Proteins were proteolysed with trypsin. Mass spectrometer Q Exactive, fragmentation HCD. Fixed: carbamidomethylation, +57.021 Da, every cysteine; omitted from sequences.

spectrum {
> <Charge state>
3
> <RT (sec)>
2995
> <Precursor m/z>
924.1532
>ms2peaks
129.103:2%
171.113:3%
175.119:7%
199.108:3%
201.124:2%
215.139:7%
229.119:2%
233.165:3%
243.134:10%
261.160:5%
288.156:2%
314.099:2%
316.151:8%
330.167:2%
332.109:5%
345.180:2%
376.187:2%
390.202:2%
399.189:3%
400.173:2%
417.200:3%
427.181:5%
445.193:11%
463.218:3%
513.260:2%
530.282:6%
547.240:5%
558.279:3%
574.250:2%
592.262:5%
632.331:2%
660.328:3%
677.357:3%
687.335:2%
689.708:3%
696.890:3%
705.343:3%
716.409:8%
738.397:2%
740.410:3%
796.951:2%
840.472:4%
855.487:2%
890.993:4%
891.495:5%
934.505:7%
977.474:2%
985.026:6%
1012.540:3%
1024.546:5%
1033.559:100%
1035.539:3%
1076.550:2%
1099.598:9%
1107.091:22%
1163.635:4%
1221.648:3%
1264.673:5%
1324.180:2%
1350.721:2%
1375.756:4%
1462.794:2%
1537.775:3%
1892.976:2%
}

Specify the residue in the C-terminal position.
It is arginine (R).

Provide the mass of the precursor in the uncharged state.
2769.438 Da, obtained as 3 × (m/z − 1.00728).

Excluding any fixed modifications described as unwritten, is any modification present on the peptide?
Negative.

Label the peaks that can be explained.
y1	175.119
y6	716.409
y11^2+	696.890
y12^2+	740.410
y13^2+	796.951
y14^2+	840.472
y15^2+	890.993
y16^2+	934.505
y17^2+	985.026
y18^2+	1033.559
y19^2+	1107.091
y20^2+	1163.635
y22^2+	1264.673
b2	243.134
b3	330.167
b4	445.193
b5	558.279
b6	705.343
b19^2+	1076.550
y7-NH3	855.487
y11-NH3	1375.756
y12-NH3	1462.794
y18-H2O^2+	1024.546
b4-H2O	427.181
b6-H2O	687.335
a2	215.139
a4	417.200
a5	530.282
internal PT-CO	171.113
internal PT	199.108
internal SL	201.124
internal DL	229.119
internal LF-CO	233.165
internal LF	261.160
internal SLS	288.156
internal ESD-H2O	314.099
internal SDL	316.151
internal ESD	332.109
internal DLF	376.187
internal SDLF	463.218
y15^2+ isotope	891.495

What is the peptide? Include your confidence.
LESDLFPTSTSLSPFYLRPPSFLR (prob. 99%)

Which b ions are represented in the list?
b2, b3, b4, b5, b6 and b19.

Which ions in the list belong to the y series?
y1, y6, y11, y12, y13, y14, y15, y16, y17, y18, y19, y20 and y22.

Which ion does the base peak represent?
m/z 1033.559 is due to y18^2+, that is, the last 18 residues (PTSTSLSPFYLRPPSFLR), charge 2+.